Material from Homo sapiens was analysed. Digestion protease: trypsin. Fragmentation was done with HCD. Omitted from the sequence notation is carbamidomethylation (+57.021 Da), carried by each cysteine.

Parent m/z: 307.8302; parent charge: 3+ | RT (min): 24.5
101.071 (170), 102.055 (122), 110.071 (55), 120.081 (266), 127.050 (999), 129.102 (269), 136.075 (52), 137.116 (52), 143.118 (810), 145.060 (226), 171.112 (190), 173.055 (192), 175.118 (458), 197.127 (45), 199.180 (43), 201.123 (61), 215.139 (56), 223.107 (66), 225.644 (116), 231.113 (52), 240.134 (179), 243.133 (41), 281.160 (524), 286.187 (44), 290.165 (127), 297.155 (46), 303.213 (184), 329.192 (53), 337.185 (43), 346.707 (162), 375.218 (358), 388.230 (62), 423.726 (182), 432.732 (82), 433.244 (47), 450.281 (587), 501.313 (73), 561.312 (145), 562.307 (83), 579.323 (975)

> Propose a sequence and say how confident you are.
GDGLEFKR
Est. probability: 0.99

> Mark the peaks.
immonium E 102.055
immonium F 120.081
int GL-CO 143.118
a(2) 145.060
int GL 171.112
b(2) 173.055
y(1) 175.118
int LE-CO 215.139
y(3)++ 225.644
int LE 243.133
y(4)-H2O++ 281.160
y(2)-NH3 286.187
y(4)++ 290.165
y(2) 303.213
y(5)++ 346.707
y(6)++ 375.218
y(7)-H2O++ 423.726
y(7)++ 432.732
y(3) 450.281
y(4)-H2O 561.312
y(4) 579.323

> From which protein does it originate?
Serine/threonine-protein kinase Chk1 (CHEK1, O14757), residues 446 to 453.